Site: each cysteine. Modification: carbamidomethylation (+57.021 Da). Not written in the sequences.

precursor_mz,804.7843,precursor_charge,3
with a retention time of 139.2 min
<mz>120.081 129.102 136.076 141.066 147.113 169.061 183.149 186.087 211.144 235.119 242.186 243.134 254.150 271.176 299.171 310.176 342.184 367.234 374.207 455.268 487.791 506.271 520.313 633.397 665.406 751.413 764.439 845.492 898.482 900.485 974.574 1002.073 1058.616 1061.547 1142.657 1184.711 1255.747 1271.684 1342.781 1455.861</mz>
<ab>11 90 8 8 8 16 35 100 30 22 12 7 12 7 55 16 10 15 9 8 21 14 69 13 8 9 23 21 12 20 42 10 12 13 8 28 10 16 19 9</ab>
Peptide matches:
1) LKPGLEKDFLPLYFGWFLTK | 90%
Chemical formula: C122H178N24O27
Monoisotopic mass: 2411.3293 Da
Precursor error: +0.7 ppm
Matched intensity: 21%
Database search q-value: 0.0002
Protein's organism: Mus musculus
Fragment ions:
129.102	y1-H2O+
1271.684	y10+
1061.547	y8+
242.186	b2+
898.482	y7+
120.081	immonium F
751.413	y6+
136.076	immonium Y
147.113	y1+

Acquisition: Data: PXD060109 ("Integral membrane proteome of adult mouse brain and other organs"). Sample species: Mus musculus. Sample details: genotype: wild type; material: forebrain; extract: integral membrane fraction (carbonate-extracted); time: adult. Proteolysis was carried out with trypsin.